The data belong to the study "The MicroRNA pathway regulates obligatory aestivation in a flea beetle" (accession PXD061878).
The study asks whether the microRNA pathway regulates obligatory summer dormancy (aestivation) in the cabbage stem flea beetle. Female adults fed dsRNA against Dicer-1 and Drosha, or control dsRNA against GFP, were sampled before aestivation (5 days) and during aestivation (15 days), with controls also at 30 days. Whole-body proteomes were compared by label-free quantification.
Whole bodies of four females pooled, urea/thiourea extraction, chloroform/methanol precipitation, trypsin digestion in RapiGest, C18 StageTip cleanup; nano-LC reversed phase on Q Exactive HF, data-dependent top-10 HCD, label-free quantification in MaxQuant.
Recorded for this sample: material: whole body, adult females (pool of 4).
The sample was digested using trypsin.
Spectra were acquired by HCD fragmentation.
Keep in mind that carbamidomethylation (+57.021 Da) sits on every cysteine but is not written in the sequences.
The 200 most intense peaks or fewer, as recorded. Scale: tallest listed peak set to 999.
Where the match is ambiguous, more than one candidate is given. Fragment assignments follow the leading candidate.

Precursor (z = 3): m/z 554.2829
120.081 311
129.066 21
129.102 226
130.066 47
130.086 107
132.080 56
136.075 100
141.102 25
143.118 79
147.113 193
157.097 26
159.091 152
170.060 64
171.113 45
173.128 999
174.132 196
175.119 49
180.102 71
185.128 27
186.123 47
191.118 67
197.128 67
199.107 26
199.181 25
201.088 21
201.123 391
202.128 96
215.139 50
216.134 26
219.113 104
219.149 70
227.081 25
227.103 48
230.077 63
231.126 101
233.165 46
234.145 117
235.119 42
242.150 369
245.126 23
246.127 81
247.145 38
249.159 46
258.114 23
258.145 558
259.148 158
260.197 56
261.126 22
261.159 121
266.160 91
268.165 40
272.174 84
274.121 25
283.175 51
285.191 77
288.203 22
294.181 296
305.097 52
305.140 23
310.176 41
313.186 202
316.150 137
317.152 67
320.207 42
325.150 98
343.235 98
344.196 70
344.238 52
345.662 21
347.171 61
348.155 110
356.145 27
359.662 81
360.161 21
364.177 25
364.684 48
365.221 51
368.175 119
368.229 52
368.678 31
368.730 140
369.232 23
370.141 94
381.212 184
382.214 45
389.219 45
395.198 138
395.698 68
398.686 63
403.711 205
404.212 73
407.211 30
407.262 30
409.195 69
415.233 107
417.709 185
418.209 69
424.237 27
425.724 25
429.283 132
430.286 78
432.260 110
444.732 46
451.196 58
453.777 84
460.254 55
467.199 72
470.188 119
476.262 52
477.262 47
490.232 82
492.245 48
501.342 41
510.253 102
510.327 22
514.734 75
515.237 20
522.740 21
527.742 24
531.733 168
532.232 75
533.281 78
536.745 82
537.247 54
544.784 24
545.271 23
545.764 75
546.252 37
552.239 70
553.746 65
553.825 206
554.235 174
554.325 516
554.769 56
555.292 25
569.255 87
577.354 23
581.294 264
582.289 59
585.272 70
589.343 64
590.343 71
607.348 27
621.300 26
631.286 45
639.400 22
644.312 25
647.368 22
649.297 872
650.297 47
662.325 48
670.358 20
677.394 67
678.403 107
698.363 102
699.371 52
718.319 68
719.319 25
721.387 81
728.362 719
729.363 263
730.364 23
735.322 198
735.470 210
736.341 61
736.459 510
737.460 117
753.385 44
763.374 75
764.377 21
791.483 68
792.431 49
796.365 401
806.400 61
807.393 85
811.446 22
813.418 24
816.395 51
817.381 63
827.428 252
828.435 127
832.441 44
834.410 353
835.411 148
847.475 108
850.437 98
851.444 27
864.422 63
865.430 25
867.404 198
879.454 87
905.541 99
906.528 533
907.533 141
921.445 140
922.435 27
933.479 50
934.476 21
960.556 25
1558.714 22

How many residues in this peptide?
The peptide is 14 residues long.

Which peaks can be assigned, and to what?
- 147.113: y1 +K
- 234.145: y2 +S
- 381.212: y3 +F
- 510.253: y4 +E
- 581.294: y5 +A
- 728.362: y6 +F
- 364.684: y6^2
- 827.428: y7 +V
- 266.160: b2 +KH
- 621.300: b5 +PEE
- 368.175: b6^2 +N
- 834.410: b7 +V
- 417.709: b7^2
- 933.479: b8 +V
- 129.102: y1-H2O
- 130.086: y1-NH3
- 216.134: y2-H2O
- 492.245: y4-H2O
- 718.319: b6-NH3
- 359.662: b6-NH3^2
- 816.395: b7-H2O
- 817.381: b7-NH3
- 409.195: b7-NH3^2
- 348.155: FAE internal
- 356.145: PEE internal
- 470.188: PEEN internal
- 569.255: PEENV internal
- 120.081: Imm-F
- 360.161: b6-NH3^2+i
- 368.678: b6^2+i
- 382.214: y3+i
- 418.209: b7^2+i
- 719.319: b6-NH3+i
- 729.363: y6+i
- 730.364: y6+2i
- 828.435: y7+i
- 835.411: b7+i
- 934.476: b8+i

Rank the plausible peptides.
KHPEENVVFAEFSK [0.99]
Probable co-eluting peptide: AGLAFPTGCSK (2+, m/z 554.78): b2 129.066, b3 242.150, b4 313.186, y4 451.196, b5 460.254, y6 649.297, y7 796.365, y8 867.404